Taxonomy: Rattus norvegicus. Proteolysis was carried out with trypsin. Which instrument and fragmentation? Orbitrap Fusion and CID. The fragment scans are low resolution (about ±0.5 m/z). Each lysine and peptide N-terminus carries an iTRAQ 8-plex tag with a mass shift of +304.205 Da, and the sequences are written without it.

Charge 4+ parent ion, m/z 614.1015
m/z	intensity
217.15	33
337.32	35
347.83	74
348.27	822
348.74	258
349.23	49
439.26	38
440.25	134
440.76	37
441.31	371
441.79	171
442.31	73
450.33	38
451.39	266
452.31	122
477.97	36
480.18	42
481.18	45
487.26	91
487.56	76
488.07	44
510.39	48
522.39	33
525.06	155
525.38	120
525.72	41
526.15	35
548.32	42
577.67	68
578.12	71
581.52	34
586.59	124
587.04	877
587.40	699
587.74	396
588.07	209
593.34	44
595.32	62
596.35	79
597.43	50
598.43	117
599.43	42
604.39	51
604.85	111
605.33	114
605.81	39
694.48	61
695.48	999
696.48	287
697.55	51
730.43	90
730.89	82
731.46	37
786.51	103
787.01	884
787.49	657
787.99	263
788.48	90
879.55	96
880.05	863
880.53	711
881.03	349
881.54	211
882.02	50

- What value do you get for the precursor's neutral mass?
  The neutral mass is 2452.377 Da, from (m/z − 1.00728) × 4.

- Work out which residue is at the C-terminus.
  Lysine, symbol K.

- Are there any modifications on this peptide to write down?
  No, there is none to report.

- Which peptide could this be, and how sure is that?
  FKEANNFLWPFK (prob. 99%)

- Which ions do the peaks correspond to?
  348.27 [y3++] | 441.31 [y4++] | 451.39 [y1] | 598.43 [y2] | 599.43 [y2 iso1] | 695.48 [y3] | 696.48 [y3 iso1] | 730.43 [b7++] | 787.01 [b8++] | 880.05 [b9++] | 881.54 [y4]

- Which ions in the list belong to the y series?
  y1, y2, y3 and y4.

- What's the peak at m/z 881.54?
  m/z 881.54 is identified as y4, representing the last 4 residues (WPFK), charge 1+.

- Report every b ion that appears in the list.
  b7, b8 and b9.

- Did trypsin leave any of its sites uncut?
  n = 1; after K2.